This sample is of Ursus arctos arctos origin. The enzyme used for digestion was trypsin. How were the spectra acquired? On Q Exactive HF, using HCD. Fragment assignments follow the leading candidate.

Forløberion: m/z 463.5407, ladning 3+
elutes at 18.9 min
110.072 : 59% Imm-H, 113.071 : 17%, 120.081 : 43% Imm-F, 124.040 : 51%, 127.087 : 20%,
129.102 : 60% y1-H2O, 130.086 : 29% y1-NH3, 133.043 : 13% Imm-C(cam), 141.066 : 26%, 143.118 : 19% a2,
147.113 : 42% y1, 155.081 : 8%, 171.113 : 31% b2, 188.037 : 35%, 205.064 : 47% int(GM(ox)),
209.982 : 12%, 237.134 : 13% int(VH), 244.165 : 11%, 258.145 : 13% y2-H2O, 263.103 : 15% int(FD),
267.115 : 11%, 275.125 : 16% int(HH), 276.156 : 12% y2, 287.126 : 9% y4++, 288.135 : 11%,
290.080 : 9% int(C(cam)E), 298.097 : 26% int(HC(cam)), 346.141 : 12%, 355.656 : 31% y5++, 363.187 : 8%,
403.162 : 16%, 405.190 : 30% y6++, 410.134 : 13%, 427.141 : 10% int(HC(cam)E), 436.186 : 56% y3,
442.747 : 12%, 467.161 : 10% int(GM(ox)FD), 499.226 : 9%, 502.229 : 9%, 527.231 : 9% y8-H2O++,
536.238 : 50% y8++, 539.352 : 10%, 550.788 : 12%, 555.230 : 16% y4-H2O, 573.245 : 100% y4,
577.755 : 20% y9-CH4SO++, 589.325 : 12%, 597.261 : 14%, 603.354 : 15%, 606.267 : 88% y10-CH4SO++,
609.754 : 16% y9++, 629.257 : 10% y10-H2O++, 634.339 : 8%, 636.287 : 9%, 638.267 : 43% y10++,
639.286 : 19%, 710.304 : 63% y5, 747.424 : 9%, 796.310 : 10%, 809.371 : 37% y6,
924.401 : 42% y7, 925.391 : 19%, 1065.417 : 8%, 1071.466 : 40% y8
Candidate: LGM(ox)FDVHHC(cam)EK
ID confidence: 0.99
Cleavages seen: 10 of 10; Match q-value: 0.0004; Measured neutral mass: 1387.600 Da